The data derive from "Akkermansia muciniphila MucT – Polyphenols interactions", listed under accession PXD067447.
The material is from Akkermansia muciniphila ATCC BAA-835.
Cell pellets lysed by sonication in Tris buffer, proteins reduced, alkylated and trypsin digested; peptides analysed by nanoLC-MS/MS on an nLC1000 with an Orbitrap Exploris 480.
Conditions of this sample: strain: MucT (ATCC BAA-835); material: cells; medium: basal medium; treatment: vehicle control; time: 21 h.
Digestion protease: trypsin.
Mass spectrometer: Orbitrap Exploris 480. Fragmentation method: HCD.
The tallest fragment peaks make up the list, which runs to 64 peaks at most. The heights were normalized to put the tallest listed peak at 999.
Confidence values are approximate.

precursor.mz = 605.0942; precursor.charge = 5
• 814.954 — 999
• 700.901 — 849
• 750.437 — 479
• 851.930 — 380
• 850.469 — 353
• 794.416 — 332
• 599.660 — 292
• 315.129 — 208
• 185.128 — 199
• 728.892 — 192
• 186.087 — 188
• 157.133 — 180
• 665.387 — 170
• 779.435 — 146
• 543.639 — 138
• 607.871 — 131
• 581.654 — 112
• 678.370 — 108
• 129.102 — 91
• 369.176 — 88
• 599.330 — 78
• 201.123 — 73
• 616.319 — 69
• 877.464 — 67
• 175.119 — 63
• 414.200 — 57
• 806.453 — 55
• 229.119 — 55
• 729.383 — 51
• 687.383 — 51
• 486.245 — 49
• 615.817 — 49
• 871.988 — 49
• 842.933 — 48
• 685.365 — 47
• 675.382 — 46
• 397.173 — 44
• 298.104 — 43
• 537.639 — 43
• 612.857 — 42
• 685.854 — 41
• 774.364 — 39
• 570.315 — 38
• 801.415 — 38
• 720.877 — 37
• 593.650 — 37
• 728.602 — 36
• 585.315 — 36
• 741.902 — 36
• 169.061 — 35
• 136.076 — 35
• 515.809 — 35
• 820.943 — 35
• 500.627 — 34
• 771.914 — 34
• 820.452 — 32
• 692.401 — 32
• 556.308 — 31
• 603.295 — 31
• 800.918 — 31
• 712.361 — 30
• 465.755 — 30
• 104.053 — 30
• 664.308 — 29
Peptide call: LSMRDPESDKYVGSPENWDKAEQALR
Confidence in the match: 90%
Competing matches: none in contention
Molecular formula: C129H201N37O45S | Calculated mass: 3020.4298 Da | Bond coverage: 7 of 25 | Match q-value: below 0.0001 | From protein: Threonine--tRNA ligase (thrS, B2UMJ4) | Location: 406-431
Assigned peaks:
ion	m/z
y1 +R	175.12
y6	687.38
y8²⁺ +DK	465.76
y10²⁺ +NW	615.82
y12³⁺ +PE	486.25
b2 +LS	201.12
b5 +MRD	603.30
b14-H2O²⁺	774.36
imm(M)	104.05
imm(Y)	136.08
y10²⁺+i	616.32